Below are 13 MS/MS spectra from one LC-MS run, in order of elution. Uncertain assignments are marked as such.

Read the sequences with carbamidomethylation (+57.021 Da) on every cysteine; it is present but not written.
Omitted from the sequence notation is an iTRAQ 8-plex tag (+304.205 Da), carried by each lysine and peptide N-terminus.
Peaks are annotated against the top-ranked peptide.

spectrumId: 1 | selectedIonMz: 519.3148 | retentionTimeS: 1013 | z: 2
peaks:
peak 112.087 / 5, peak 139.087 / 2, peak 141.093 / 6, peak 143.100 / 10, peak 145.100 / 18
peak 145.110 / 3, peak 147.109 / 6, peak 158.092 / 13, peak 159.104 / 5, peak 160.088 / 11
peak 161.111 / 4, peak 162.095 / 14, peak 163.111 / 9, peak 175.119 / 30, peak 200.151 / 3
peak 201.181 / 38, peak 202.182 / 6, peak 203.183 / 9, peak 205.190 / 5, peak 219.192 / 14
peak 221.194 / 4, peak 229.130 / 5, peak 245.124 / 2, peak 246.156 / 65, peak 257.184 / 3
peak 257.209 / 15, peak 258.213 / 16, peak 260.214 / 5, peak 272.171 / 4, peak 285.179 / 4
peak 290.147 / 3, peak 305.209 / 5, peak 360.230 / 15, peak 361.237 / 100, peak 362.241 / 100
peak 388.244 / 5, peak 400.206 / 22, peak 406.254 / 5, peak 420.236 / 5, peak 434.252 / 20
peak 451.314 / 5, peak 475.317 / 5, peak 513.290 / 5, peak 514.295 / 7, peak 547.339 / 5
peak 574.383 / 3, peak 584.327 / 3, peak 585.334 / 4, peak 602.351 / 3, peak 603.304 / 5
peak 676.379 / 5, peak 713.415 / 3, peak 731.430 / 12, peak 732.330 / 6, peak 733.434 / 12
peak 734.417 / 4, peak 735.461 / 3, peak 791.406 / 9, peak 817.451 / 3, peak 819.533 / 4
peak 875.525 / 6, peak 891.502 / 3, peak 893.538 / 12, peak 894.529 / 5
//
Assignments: no assignments
Likeliest peptide: no reliable match
Observed mass: 1036.615 Da

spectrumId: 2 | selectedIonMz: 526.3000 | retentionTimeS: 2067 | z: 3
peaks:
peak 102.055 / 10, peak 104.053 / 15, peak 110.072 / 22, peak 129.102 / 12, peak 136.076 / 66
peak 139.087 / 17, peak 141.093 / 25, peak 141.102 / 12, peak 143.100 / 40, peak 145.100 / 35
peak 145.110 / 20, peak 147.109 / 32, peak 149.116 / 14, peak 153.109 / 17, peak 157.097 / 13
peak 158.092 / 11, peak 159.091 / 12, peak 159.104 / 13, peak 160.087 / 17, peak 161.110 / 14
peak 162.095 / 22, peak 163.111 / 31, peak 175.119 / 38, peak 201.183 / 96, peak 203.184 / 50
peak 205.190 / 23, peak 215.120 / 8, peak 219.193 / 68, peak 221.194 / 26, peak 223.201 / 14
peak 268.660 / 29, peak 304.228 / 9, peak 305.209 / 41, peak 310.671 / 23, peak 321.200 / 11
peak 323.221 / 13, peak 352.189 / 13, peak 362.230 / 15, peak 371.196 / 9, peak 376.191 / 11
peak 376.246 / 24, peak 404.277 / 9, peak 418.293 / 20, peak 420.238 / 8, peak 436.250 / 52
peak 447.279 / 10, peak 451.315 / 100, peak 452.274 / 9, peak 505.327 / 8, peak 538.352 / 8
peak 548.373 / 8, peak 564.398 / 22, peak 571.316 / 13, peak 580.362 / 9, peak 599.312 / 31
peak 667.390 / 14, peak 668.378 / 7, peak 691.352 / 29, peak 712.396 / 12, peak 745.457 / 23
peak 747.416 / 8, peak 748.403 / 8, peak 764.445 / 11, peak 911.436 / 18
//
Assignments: 451.32 [y1], 580.36 [y2], 667.39 [y3], 764.45 [y4], 571.32 [y7^2], 436.25 [b1], 599.31 [b2], 712.40 [b3], 747.42 [y4-NH3], 102.06 [immonium E], 104.05 [immonium M], 136.08 [immonium Y], 305.21 [cleaved tag]
Likeliest peptide: MYLTPSEK [95%]
Molecular formula: C57[13C]14H117N15[15N]2O20S
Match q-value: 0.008
Observed mass: 1575.878 Da

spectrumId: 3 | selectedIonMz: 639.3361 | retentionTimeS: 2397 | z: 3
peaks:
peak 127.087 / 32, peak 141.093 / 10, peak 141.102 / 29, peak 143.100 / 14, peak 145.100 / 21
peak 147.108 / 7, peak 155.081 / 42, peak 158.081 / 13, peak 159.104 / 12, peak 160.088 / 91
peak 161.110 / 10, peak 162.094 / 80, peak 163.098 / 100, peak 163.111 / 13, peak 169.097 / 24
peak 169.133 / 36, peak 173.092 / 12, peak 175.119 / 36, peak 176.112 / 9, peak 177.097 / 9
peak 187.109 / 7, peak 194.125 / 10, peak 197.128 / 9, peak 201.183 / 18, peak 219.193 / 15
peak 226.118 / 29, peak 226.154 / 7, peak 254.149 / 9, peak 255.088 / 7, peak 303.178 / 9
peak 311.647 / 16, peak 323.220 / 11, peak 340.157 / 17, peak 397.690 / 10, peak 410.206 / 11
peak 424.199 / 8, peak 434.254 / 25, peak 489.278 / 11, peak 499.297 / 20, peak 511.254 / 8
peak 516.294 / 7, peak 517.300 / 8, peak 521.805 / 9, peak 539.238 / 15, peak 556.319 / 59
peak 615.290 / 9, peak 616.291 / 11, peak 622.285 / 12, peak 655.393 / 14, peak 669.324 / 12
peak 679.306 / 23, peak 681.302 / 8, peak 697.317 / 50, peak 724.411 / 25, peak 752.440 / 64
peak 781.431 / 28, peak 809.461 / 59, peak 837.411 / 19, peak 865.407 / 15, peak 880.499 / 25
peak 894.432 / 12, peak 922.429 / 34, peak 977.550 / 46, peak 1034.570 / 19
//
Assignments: no assignments
Likeliest peptide: not identified
Observed mass: 1914.986 Da

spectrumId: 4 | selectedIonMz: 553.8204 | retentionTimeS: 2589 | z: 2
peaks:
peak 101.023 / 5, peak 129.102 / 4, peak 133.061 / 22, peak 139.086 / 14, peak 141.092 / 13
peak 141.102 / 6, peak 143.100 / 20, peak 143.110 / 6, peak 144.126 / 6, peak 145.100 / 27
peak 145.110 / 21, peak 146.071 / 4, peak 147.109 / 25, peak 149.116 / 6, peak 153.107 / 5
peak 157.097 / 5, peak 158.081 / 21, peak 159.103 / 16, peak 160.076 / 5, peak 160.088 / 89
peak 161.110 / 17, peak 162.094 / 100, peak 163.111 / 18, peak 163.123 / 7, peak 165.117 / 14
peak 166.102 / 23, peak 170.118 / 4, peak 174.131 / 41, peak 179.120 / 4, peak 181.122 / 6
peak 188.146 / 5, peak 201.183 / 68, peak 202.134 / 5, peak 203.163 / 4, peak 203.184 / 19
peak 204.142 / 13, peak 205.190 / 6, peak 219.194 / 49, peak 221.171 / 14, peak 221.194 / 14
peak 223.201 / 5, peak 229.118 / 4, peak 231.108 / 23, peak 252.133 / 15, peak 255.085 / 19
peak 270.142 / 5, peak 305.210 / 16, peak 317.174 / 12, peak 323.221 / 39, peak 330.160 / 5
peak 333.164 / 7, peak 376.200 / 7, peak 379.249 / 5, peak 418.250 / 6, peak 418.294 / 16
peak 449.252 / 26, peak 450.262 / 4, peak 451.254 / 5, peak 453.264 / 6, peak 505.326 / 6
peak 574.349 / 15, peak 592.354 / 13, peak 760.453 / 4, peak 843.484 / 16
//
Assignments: no assignments
Likeliest peptide: not identified
Observed mass: 1105.626 Da

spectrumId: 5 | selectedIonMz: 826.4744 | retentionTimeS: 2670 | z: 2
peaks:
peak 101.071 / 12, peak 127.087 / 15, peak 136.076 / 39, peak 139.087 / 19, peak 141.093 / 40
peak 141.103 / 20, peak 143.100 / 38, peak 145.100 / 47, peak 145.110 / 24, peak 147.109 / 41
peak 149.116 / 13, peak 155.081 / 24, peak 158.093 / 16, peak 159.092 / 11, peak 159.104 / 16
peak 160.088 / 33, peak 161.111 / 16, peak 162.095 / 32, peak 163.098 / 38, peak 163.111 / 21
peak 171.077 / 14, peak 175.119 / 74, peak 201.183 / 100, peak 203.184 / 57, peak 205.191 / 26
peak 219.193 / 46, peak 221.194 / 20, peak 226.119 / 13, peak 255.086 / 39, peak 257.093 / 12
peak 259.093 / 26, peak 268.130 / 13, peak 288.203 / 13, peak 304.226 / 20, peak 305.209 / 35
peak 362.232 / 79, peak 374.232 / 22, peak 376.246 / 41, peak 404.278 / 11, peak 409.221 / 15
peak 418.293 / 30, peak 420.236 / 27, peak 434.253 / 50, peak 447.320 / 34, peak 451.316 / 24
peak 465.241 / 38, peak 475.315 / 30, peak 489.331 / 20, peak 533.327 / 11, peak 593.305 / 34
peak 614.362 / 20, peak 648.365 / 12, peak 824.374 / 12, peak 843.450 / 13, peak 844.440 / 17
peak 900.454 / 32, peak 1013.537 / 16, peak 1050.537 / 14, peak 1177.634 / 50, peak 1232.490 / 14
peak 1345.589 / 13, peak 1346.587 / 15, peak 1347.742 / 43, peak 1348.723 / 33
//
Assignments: 175.12 [y1], 1177.63 [y12], 362.23 [b1], 475.32 [b2], 158.09 [y1-NH3], 409.22 [y4-NH3], 447.32 [a2], 101.07 [immonium Q]
Likeliest peptide: GLPGEVLGAQPGPR [35%]
Observed mass: 1650.934 Da

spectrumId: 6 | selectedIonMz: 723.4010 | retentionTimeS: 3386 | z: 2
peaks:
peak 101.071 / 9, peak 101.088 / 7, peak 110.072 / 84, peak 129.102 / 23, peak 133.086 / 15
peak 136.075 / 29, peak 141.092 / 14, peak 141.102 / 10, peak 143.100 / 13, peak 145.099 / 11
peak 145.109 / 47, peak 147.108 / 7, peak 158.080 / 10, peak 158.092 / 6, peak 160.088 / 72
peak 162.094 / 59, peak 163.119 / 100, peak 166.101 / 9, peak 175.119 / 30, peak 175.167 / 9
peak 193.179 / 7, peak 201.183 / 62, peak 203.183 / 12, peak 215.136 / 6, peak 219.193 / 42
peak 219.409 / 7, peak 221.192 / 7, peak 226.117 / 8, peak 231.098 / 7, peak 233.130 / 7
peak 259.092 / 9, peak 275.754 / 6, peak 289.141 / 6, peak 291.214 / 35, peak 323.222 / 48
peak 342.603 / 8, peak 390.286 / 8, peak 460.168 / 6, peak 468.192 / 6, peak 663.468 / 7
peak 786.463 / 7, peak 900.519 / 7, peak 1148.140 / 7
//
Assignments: no assignments
Likeliest peptide: unknown
Observed mass: 1444.787 Da

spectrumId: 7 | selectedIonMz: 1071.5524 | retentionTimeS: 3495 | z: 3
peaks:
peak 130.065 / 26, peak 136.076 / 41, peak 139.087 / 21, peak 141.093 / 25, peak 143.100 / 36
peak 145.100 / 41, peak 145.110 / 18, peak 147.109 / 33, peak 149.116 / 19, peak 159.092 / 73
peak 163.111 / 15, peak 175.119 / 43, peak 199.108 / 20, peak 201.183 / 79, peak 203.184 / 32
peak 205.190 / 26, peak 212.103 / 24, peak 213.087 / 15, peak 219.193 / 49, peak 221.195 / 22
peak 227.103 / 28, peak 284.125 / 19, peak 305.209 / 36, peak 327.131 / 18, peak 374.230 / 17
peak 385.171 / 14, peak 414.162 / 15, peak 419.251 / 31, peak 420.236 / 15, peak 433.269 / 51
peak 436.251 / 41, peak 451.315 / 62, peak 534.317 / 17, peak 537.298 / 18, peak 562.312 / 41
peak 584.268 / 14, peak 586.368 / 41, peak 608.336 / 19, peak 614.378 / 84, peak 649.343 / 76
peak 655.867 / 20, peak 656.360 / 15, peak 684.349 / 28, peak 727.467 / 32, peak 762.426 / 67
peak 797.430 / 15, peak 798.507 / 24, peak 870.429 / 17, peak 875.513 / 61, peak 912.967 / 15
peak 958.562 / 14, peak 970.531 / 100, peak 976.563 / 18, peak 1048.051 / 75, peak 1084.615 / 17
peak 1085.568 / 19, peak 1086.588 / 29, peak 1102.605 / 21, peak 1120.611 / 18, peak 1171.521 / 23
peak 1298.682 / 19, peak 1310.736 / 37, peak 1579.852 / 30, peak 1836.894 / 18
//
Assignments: no assignments
Likeliest peptide: unassigned
Observed mass: 3211.635 Da

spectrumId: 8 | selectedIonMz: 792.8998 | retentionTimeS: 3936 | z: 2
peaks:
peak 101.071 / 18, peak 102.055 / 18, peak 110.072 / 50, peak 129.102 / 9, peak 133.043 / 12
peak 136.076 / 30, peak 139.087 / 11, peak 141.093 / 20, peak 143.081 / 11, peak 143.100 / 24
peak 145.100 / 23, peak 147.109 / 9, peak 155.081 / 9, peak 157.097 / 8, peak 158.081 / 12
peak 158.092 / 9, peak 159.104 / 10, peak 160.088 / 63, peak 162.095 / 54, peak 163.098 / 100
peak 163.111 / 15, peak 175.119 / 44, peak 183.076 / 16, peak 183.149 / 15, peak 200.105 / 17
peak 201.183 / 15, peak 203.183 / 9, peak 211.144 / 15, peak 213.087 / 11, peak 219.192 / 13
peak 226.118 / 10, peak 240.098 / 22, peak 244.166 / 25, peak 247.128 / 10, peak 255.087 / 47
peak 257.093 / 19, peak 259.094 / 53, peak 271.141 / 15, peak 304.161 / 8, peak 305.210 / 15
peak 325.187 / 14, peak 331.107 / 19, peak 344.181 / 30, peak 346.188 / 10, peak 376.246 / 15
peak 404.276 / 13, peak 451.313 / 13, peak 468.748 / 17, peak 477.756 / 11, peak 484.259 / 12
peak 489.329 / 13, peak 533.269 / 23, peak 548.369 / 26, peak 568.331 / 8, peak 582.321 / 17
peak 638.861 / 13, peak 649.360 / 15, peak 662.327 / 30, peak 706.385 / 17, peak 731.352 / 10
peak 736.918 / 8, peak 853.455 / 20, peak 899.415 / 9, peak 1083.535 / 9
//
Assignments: no assignments
Likeliest peptide: unidentified
Observed mass: 1583.785 Da

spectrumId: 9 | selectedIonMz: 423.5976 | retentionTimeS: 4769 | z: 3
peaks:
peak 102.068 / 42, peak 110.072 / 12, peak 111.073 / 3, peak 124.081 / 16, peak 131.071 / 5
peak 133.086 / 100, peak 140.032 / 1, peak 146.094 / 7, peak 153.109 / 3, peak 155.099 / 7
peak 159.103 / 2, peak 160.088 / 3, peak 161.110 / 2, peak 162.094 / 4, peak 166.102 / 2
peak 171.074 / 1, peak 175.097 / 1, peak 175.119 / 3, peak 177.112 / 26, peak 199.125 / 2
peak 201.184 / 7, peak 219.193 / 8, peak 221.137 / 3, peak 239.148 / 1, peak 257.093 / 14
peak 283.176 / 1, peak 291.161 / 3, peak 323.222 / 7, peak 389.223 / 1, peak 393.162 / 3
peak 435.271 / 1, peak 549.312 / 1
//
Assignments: no assignments
Likeliest peptide: none found
Observed mass: 1267.771 Da

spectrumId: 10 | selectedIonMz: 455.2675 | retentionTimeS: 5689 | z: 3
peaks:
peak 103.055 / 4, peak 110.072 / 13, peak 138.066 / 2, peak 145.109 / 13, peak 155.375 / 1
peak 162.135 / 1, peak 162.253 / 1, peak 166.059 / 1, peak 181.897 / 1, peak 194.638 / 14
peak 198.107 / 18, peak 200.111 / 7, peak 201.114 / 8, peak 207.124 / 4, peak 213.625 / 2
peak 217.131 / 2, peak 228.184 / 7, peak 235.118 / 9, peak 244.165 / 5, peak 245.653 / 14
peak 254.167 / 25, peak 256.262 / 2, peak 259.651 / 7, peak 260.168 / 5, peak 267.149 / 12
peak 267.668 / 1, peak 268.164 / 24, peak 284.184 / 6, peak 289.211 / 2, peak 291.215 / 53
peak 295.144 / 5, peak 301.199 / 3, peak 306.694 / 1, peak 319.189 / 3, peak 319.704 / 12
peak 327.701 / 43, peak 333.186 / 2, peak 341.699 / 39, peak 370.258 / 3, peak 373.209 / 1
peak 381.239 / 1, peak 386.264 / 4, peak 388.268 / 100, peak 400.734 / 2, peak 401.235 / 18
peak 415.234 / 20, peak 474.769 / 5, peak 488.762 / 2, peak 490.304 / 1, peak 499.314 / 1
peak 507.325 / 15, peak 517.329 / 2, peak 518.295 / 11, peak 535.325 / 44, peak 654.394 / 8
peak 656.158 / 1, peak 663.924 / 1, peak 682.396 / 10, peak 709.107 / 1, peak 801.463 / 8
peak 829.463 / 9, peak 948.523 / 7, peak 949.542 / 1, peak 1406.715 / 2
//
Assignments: no assignments
Likeliest peptide: no reliable match
Observed mass: 1362.781 Da

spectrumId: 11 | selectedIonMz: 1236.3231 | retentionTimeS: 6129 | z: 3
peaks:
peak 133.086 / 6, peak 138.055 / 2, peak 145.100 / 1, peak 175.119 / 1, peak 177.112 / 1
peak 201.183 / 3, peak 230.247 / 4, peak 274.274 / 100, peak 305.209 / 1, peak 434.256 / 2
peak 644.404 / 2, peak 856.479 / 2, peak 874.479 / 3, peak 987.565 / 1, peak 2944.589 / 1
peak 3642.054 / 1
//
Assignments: no assignments
Likeliest peptide: not identified
Observed mass: 3705.947 Da

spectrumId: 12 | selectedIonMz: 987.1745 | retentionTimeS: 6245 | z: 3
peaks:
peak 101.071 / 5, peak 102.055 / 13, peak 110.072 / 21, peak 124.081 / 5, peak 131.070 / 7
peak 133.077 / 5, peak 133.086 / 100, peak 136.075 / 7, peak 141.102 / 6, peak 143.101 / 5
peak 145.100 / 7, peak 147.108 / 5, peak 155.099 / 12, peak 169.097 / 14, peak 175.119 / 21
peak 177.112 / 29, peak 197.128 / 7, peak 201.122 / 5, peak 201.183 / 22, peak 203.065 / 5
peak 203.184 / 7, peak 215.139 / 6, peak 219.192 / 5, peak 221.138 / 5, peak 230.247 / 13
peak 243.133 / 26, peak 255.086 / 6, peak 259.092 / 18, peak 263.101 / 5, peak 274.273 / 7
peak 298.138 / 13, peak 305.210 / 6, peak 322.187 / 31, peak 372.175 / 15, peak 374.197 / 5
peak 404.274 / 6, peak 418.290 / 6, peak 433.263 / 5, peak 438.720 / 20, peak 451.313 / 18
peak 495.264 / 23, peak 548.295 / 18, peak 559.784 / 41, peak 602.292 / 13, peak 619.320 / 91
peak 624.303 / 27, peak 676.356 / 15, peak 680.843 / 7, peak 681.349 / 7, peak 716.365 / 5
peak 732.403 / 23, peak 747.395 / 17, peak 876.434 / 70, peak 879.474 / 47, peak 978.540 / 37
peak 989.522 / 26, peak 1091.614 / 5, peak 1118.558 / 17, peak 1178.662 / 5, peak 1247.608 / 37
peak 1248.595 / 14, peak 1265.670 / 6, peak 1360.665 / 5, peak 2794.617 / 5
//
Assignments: no assignments
Likeliest peptide: not identified
Observed mass: 2958.502 Da

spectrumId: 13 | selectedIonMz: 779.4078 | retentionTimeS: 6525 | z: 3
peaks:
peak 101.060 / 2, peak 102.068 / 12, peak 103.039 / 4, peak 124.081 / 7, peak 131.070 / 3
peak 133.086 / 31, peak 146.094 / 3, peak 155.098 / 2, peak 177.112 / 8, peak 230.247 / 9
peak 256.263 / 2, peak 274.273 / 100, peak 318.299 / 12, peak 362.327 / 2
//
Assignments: no assignments
Likeliest peptide: none found
Observed mass: 2335.202 Da

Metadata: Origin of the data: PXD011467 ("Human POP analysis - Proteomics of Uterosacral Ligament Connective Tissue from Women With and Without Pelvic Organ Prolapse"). The sample comes from Homo sapiens. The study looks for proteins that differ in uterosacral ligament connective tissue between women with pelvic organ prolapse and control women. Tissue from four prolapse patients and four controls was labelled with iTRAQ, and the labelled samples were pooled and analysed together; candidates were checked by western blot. Tissue ground in liquid nitrogen, extracted in SDS/DTT/Tris buffer at 95 °C with sonication, tryptic digestion, iTRAQ labelling, LC-MS/MS on a Q Exactive. Recorded for this sample: material: uterosacral ligament connective tissue. Peptides were generated by digestion with trypsin. Mass spectrometer used: Q Exactive.